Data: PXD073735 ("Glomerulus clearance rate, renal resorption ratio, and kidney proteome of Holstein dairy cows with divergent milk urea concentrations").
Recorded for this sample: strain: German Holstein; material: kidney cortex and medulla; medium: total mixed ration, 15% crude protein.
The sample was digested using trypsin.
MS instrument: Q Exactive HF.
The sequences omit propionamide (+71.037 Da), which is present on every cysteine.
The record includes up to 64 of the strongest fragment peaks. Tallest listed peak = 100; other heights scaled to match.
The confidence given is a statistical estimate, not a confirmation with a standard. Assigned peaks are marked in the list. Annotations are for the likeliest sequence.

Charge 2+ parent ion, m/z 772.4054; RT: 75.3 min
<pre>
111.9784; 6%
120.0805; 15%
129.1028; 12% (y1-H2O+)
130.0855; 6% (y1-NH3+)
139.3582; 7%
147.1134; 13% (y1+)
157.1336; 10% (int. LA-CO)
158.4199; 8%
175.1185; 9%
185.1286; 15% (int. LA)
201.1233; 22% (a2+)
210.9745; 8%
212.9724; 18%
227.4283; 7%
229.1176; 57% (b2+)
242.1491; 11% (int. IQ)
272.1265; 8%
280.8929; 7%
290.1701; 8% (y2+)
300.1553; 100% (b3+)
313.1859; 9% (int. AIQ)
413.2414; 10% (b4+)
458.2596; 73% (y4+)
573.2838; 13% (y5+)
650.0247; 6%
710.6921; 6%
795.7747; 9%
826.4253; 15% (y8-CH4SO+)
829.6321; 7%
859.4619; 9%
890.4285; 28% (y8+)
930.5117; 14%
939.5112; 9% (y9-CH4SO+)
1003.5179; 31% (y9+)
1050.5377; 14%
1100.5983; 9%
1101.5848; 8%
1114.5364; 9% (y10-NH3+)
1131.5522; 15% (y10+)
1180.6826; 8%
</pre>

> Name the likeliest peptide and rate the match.
DLAIQLGM[Oxidation]LDPAE[Methyl]K
Match confidence: fairly confident